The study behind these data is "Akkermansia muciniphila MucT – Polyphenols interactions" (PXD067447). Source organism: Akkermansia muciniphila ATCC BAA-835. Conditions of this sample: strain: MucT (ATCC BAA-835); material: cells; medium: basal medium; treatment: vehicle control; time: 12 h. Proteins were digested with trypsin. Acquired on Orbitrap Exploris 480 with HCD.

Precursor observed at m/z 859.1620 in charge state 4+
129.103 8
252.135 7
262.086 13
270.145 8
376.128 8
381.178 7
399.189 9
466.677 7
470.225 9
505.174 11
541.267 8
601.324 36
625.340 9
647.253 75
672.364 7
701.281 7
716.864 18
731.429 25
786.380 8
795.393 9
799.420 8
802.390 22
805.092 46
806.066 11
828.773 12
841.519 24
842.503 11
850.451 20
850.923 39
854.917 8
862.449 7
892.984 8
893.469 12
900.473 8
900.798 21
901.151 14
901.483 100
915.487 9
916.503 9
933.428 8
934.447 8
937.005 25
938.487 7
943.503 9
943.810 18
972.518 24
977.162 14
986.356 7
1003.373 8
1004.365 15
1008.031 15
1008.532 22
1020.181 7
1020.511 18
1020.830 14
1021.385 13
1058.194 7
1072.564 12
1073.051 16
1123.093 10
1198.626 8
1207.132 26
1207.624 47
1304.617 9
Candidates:
1) M[Oxidation]NNETENTAPATEAAAPAQAQQPATGGRGPRGPR - 0.90
Mods: oxidation on M1; Explained intensity: 55%; Bond coverage: 13 of 33; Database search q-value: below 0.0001; Species: Akkermansia muciniphila; Order not fixed by the main ion series: M1-N2, T5-E6, P10-A11, P17-R34
Explained peaks: y18 2+ 901.483; y25 2+ M+1 1207.624; y25 3+ 805.092; y18 3+ 601.324; y25 2+ 1207.132; y19 2+ 937.005; y20 2+ 972.518; y21 2+ M+1 1008.532; y31 3+ M+1 1020.511; b9-NH3 1004.365; y21 2+ 1008.031; y30 3+ 977.162; b2 262.086; b9 1021.385; y22 2+ 1072.564; y26 3+ 828.773; b4 505.174; y23 2+ 1123.093; int(PATEA) 470.225; int(PATE) 399.189; y25-NH3 2+ 1198.626; int(PATEAA) 541.267; y18-NH3 2+ 892.984; precursor-NH3 4+ 854.917; y28 3+ 900.473; b3 376.128; int(TAP) 270.145; b9-H2O 1003.373; y21 3+ 672.364; y32 3+ 1058.194; y31 3+ 1020.181; int(TAP-H2O) 252.135; y27 3+ 862.449